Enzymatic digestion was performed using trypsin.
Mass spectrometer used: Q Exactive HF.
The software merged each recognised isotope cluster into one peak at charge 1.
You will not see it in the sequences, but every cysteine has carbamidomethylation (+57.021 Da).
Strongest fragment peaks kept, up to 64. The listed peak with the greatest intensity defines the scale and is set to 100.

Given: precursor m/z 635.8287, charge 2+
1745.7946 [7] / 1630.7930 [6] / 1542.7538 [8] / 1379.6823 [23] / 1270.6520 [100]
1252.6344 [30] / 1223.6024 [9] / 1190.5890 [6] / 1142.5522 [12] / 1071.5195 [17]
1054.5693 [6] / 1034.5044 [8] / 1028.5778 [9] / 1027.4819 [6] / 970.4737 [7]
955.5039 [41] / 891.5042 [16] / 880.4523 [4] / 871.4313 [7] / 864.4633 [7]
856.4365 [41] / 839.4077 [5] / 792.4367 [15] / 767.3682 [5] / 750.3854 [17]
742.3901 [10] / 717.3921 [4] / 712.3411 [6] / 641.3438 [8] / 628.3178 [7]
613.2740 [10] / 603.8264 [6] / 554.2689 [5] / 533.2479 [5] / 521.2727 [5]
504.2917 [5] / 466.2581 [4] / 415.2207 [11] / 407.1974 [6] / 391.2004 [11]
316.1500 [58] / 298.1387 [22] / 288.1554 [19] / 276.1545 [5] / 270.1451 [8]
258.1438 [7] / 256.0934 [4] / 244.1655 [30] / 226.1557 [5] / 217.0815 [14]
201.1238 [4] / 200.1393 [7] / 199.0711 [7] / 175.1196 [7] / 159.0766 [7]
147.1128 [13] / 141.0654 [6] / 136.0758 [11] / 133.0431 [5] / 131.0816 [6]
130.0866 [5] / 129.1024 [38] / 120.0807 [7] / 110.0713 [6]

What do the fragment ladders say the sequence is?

A neutral mass of 1269.643 Da follows from the precursor at m/z 635.8287 with charge 2+.

y series, C-terminal end first, starting from the mass of water plus a proton (19.018):
y1 147.1128: +128.0950 = K
y2 276.1545: +129.0417 = E
y3 407.1974: +131.0429 = M
y4 554.2689: +147.0715 = F
y6 750.3854: +196.1165 = a gap that could be P + V
y8 970.4737: +220.0883 = a gap that could be G + Y
y9 1071.5195: +101.0458 = T
y10 1142.5522: +71.0327 = A
MH+ minus the last y ion: 128.10 = K

From the N-terminus, the b series, with one proton (1.007) as its origin:
b2 200.1393: +199.1320 = a gap that could be A + K
b(n) 521.2727: +321.1334 = residues not identified by this step
b(n) 717.3921: +196.1194 = a gap that could be P + V
b(n) 864.4633: +147.0712 = F
From the last b ion to the whole peptide (MH+ - H2O): 388.18 = residues not identified by this step

Combined: KAT[gap 220.0883][gap 196.1194]FMEK. These steps give only the mass of each gap.

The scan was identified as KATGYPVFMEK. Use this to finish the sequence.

GY weighs 220.085, for the gap of 220.0883.
PV weighs 196.121, for the gap of 196.1194.
Total: 1269.643 Da calculated, 1269.643 Da from the precursor.

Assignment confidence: high, 99%
Annotated peaks: y_1 = 147.1128 | y_2 = 276.1545 | y_3 = 407.1974 | y_4 = 554.2689 | y_6 = 750.3854 | y_8 = 970.4737 | y_9 = 1071.5195 | y_10 = 1142.5522 | b_2 = 200.1393 | b_5 = 521.2727 | b_7 = 717.3921 | b_8 = 864.4633 | y_1-H2O = 129.1024 | y_1-NH3 = 130.0866 | y_2-H2O = 258.1438 | p = 1270.6520 | immonium F = 120.0807 | immonium Y = 136.0758